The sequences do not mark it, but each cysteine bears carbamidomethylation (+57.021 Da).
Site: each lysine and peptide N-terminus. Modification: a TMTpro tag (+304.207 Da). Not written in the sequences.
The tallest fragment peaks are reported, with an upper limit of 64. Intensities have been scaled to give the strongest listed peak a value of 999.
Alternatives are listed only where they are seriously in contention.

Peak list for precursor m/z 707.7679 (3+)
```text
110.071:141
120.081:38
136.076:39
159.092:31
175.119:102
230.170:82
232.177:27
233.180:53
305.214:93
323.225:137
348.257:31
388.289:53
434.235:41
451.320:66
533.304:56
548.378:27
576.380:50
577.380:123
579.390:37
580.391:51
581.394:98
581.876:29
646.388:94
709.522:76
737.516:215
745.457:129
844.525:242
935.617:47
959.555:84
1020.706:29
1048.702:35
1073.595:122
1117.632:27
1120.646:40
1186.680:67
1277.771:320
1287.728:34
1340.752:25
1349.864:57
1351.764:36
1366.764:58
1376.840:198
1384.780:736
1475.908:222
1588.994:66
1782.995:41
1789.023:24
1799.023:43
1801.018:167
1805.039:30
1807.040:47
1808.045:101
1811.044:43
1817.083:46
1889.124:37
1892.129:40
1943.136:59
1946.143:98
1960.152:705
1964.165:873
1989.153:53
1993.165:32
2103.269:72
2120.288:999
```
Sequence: KPTLNDVVIVSATR
Confidence: 0.99
Alternative assignments: none close
PTMs: only the fixed ones | Calculated mass: 2120.2814 Da | Intensity explained: 39% | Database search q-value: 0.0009 | Neutral mass: 2120.282 Da | Specificity: one end was not made by the enzyme
Peak identities: 1384.780: y13, 1277.771: b6, 844.525: y8, 1475.908: b8, 737.516: b1, 1376.840: b7, 745.457: y7, 1073.595: y10, 175.119: y1, 646.388: y6, 305.214: tag ion, 959.555: y9, 709.522: a1, 1186.680: y11, 1588.994: b9, 1366.764: y13-H2O, 533.304: y5, 935.617: b3, 434.235: y4, 1048.702: b4, 1287.728: y12, 1020.706: a4, 581.876: b5^2

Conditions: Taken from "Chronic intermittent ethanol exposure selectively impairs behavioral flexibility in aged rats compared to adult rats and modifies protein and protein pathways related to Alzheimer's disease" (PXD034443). Taxonomy: Rattus norvegicus. Recorded for this sample: material: hippocampus; time: aged (70 weeks old at start); tmt mix: ethanol gavage and water gavage rats; fraction: 15. Proteolysis: trypsin. These spectra were measured on Q Exactive HF.